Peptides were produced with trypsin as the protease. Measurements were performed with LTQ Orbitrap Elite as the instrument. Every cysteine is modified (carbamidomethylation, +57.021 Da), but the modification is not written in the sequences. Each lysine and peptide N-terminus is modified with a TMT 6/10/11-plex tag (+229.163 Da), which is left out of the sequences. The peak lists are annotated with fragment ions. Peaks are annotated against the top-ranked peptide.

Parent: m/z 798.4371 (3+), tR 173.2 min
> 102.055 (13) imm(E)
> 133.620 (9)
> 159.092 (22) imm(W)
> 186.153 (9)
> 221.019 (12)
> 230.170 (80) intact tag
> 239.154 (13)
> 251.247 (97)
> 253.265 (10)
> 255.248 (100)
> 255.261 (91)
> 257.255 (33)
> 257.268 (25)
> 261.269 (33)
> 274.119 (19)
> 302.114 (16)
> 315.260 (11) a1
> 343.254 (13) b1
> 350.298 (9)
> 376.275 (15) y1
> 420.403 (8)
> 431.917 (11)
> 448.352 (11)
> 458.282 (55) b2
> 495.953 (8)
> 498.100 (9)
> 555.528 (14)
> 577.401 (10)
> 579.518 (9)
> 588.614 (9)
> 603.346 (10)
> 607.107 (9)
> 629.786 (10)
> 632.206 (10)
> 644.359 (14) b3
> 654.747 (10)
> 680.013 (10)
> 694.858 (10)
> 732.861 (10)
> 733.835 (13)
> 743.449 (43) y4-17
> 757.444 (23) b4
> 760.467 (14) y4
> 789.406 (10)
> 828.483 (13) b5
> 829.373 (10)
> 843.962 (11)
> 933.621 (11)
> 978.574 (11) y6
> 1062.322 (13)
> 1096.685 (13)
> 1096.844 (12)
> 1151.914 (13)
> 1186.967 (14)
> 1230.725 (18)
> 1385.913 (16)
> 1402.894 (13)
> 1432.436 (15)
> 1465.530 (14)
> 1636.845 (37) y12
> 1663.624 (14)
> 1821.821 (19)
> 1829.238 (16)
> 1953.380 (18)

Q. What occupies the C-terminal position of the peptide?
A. Lysine, i.e. K.

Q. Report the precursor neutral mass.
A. Result 2392.289 Da; calc: (m/z − 1.00728) × 3.

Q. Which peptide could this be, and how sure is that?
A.
1) LDWIAESELEFAPMRK, 0.99

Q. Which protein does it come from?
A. Vitellogenin domain-containing protein (MGAL_10B068583, A0A8B6DJL7), residues 1889 to 1904.

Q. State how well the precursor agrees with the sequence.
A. m/z calculated: 798.4362. Resulting error: +1.2 ppm.

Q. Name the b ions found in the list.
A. b1, b2, b3, b4 and b5.

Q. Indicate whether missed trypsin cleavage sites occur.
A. 1 left uncut: after R15.